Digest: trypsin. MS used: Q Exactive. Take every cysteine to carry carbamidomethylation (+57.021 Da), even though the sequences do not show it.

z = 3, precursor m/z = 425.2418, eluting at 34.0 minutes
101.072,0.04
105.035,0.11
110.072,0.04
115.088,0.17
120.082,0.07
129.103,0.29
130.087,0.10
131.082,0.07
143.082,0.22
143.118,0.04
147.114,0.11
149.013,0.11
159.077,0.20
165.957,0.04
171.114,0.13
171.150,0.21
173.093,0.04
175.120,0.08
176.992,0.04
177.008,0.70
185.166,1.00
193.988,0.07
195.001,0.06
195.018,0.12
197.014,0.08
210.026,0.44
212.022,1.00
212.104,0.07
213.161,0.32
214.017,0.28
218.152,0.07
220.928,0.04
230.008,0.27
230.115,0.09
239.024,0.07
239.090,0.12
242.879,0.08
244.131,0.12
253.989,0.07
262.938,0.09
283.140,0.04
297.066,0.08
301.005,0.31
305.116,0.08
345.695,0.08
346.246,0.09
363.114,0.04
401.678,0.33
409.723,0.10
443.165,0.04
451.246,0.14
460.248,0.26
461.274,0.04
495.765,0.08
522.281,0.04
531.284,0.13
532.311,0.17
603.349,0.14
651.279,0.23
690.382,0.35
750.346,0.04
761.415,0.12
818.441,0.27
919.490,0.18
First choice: LVAATGASAADKAK - likely, 75%; else IVAATGASAADKAK - unlikely, 20%
I/L variants: identical fragment masses.
Precursor neutral mass: 1272.704 Da
Fragment assignments, assuming the first:
mz,ion
129.10,y1-H2O
130.09,y1-NH3
147.11,y1
185.17,a2
212.10,internal-ATG-H2O
213.16,b2
218.15,y2
230.12,internal-ATG
244.13,internal-AAT
345.70,y7++
346.25,y3
409.72,y9++
451.25,y10-H2O++
460.25,y10++
461.27,y4
495.77,y11++
522.28,y12-H2O++
531.28,y12++
532.31,y5
603.35,y6
690.38,y7
761.42,y8
818.44,y9
919.49,y10